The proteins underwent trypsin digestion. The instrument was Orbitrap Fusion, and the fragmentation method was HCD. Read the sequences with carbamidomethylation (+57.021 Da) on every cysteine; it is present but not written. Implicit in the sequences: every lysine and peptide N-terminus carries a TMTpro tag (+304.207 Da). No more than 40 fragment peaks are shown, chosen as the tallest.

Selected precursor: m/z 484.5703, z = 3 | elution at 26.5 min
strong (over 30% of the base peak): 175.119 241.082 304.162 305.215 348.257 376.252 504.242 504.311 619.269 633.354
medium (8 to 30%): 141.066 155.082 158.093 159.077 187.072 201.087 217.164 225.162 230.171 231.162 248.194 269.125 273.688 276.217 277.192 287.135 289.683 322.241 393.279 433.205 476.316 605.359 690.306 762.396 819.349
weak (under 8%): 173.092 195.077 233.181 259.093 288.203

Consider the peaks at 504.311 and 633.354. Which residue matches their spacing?
Gap: 129.043 | Match: glutamate (E) | Residue mass: 129.043

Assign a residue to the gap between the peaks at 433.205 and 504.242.
A gap of 71.037 fits alanine (A), residue mass 71.037.

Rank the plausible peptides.
AQEEADAEER
How sure: 0.99
Other contenders: -

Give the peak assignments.
- 158.093: y_1-NH3
- 159.077: internal AD-CO
- 173.092: internal EA-CO
- 175.119: y_1
- 187.072: internal AD
- 201.087: internal EA
- 241.082: internal EE-H2O
- 259.093: internal EE
- 287.135: y_2-NH3
- 304.162: y_2
- 305.215: whole tag
- 348.257: a_1
- 376.252: b_1
- 433.205: y_3
- 476.316: a_2
- 504.242: y_4
- 504.311: b_2
- 605.359: a_3
- 619.269: y_5
- 633.354: b_3
- 690.306: y_6
- 762.396: b_4
- 819.349: y_7